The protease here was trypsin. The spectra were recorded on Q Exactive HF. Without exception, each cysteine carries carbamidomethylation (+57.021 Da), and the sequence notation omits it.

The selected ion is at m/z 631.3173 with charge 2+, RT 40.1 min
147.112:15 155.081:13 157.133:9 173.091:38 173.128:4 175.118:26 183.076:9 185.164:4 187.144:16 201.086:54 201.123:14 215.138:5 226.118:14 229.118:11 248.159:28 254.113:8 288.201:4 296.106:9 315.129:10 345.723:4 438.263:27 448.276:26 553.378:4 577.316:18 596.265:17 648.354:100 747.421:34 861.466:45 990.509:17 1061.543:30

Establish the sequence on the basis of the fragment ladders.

Since the precursor at m/z 631.3173 has charge 2+, its neutral mass is 1260.620 Da.

The y series goes from the C-terminus, and its starting value is water plus a proton (19.018):
y1 147.112: +128.094 = K
y2 248.159: +101.047 = T
y4 448.276: +200.117 = possibly L/I + S, or T + V (order not shown)
y5 577.316: +129.040 = E
y6 648.354: +71.038 = A
y7 747.421: +99.067 = V
y8 861.466: +114.045 = N
y9 990.509: +129.043 = E
y10 1061.543: +71.034 = A
Taking the last y ion from MH+ leaves 200.08 = possibly A + E (order not shown)

These steps get as far as (200.08 Da)AENVAE(200.117 Da)TK, leaving the gaps open.

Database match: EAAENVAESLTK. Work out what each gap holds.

EA accounts for the 200.08 gap (calc. 200.080).
SL accounts for the 200.117 gap (calc. 200.116).
Peptide mass: 1260.620 Da (calculated).

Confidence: 99%
Peak identities:
mz,ion
648.354,y(6)
201.086,b(2)
861.466,y(8)
173.091,a(2)
747.421,y(7)
1061.543,y(10)
248.159,y(2)
448.276,y(4)
577.316,y(5)
990.509,y(9)
596.265,b(6)-18
187.144,internal LT-28
147.112,y(1)
201.123,internal SL
315.129,internal AEN
183.076,b(2)-18
254.113,b(3)-18
215.138,internal LT
173.128,internal SL-28